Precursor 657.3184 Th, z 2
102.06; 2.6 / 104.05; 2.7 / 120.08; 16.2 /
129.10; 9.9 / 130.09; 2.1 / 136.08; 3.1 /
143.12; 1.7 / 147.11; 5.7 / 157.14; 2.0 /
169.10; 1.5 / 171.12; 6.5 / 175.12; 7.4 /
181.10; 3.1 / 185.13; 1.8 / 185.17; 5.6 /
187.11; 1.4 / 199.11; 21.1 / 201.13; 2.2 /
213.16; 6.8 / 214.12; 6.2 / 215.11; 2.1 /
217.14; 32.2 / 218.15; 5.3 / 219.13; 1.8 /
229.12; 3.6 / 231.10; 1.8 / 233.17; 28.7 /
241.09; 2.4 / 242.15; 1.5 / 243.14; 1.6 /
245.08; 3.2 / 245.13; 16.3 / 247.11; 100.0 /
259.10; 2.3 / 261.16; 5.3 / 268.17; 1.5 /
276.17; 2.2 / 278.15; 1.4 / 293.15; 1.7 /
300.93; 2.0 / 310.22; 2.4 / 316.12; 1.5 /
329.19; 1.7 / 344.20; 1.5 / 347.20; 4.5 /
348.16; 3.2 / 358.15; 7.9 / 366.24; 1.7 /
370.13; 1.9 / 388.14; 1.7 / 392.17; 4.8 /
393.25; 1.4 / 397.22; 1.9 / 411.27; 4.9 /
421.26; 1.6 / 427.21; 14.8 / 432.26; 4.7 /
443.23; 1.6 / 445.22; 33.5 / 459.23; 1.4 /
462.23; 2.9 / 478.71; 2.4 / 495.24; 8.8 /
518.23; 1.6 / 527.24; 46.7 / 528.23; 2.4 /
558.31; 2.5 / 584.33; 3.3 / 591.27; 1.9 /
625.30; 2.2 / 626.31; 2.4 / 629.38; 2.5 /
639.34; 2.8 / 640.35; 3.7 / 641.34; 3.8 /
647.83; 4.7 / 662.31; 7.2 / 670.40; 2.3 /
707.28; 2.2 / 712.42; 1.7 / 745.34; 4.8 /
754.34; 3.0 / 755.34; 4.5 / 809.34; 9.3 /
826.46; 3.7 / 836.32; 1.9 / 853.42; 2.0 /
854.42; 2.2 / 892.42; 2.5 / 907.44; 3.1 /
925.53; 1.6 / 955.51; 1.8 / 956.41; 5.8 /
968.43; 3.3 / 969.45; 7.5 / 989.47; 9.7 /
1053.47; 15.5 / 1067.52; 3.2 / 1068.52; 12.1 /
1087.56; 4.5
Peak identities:
- 147.11: y1 +K
- 462.23: y4 +DEA
- 591.27: y5 +E
- 662.31: y6 +A
- 809.34: y7 +M(+15.99)
- 956.41: y8 +F
- 478.71: y8²⁺
- 1053.47: y9 +P
- 527.24: y9²⁺
- 261.16: b2 +FI
- 129.10: y1-H2O
- 130.09: y1-NH3
- 201.13: y2-NH3
- 329.19: y3-H2O
- 745.34: y7-CH4SO
- 892.42: y8-CH4SO
- 989.47: y9-CH4SO
- 495.24: y9-CH4SO²⁺
- 518.23: y9-H2O²⁺
- 233.17: a2
- 316.12: internal-AED
- 392.17: internal-PFM(+15.99)
- 707.28: internal-PFM(+15.99)AED
- 102.06: immonium E
- 104.05: immonium M
- 120.08: immonium F
Hits:
* FIPFM(+15.99)AEDEAK 99%
PTMs: oxidation on M5; Monoisotopic mass: 1312.6009 Da; Precursor mass error: +16.2 ppm; Share of listed intensity explained: 32%; Cleavages seen: 7 of 10; Stretches of unproven order: F1-I2, D8-A10
Likely also present: MIVDVEYDATR (2+, m/z 656.33): y1 175.12, b2 245.13, y2 276.17, b3 344.20, b4 459.23, y5 625.30, y6 754.34, y7 853.42, y9 1067.52

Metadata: Protease used: trypsin. Peptides were fragmented with HCD and the spectra were recorded on Q Exactive HF-X.